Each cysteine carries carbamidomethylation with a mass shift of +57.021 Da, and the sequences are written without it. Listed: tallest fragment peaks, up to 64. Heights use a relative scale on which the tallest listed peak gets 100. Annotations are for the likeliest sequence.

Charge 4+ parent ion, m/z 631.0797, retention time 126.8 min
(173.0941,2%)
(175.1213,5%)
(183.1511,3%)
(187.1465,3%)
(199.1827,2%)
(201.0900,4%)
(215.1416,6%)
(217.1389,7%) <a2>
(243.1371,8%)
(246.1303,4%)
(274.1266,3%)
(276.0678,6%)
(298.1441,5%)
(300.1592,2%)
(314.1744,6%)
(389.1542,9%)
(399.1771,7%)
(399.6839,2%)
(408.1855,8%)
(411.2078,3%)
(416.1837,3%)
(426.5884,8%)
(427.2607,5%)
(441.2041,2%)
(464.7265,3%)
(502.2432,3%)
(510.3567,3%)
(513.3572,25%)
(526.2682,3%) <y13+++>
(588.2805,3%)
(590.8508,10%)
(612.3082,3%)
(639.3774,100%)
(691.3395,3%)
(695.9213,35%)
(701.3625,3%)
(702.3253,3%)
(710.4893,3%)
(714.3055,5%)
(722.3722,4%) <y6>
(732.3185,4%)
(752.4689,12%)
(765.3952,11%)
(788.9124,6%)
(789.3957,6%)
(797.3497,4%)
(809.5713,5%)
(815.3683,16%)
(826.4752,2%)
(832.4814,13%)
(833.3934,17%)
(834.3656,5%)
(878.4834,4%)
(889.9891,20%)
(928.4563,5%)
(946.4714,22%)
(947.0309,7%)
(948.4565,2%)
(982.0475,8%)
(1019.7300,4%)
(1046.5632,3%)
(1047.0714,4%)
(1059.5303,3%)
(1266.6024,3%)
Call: MLPVDEFLPVMFDKHPVSEYK
How sure: tentative, 60%
Also possible: something else - tentative, 40%
Precursor neutral mass: 2520.290 Da

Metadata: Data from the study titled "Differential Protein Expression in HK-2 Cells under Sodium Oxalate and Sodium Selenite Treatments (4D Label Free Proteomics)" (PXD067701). Organism of origin: Homo sapiens. Sample conditions: strain: HK-2; material: cells. Protease used: trypsin. Instrument: Q Exactive (fragmentation by HCD).